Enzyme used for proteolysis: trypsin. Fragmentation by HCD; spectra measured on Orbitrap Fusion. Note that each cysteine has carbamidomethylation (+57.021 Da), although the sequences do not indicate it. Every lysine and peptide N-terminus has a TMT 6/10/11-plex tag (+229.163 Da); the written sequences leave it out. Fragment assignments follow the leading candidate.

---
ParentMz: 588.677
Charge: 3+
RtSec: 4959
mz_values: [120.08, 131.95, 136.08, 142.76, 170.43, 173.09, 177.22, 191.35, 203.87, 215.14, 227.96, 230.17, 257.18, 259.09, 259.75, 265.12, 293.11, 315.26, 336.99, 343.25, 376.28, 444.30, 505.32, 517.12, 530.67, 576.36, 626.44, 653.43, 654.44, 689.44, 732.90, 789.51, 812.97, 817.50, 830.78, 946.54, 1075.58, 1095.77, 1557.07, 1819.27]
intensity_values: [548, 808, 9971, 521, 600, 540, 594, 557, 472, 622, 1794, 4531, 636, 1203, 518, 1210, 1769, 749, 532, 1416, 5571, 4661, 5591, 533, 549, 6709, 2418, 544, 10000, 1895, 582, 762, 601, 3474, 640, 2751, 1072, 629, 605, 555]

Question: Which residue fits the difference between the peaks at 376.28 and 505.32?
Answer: The gap is 129.04, which matches glutamine (Q) with deamidation, residue mass 129.04.

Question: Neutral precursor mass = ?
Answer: (m/z − 1.00728) × 3 = 1763.009 Da.

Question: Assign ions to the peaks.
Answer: y_1 +K (376.28) | y_2 +Q(deam) (505.32) | y_3 +A (576.36) | y_4 +L (689.44) | b_1 +L (343.25) | b_2 +T (444.30) | b_4 +PI (654.44) | b_5 +Y (817.50) | b_6 +E (946.54) | b_7 +E (1075.58) | a_1 (315.26) | a_4 (626.44) | a_5 (789.51) | internal EE (259.09) | internal YE-CO (265.12) | internal YE (293.11) | immonium Y (136.08) | cleaved tag (230.17)

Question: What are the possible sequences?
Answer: LTPIYEELAQ(deam)K [99%]

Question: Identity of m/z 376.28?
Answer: That's y_1 at m/z 376.28, in other words the last residue (K), charge 1+.

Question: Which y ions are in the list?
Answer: y1, y2, y3 and y4.

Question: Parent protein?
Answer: Protein disulfide-isomerase (Q9TWZ1), residues 400 to 410.